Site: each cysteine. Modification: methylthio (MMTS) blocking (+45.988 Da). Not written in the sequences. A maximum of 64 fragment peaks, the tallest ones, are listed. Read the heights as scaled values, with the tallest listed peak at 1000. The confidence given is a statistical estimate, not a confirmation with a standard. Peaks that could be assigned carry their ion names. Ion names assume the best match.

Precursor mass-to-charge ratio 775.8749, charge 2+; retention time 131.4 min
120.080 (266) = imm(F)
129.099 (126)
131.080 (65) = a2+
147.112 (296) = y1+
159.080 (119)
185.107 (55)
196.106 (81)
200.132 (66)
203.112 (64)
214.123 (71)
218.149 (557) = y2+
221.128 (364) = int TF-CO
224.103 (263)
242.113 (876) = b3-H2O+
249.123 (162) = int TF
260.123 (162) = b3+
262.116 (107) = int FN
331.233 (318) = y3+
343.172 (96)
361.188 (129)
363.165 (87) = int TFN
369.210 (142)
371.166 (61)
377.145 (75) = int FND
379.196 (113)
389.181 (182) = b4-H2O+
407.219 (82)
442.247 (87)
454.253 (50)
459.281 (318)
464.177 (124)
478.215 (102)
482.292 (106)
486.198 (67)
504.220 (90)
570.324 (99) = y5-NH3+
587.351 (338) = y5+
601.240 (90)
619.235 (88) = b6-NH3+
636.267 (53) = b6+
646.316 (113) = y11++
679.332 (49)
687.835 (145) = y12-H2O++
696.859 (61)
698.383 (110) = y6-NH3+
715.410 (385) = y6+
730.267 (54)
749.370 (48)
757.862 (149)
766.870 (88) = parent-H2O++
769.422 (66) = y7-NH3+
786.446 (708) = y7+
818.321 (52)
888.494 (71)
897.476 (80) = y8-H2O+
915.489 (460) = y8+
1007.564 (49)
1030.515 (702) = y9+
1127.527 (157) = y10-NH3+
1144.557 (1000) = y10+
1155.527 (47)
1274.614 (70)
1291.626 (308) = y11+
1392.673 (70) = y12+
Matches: {"GTTFNDEAQQQLAK": "99%"}
Modified residues: none
Molecular formula: C65H103N19O25
Theoretical neutral mass: 1549.7372 Da
Precursor error: -1.3 ppm
Intensity explained: 73%
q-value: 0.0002
Order not fixed by the main ion series: G1-T2

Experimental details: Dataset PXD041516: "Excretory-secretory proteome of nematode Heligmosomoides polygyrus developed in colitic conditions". The sample under study is from Heligmosomoides polygyrus bakeri. Sample details: material: excretory-secretory products; time: L4 stage (6 days post infection). Protein digestion was performed with trypsin. These spectra were measured on LTQ Orbitrap Elite.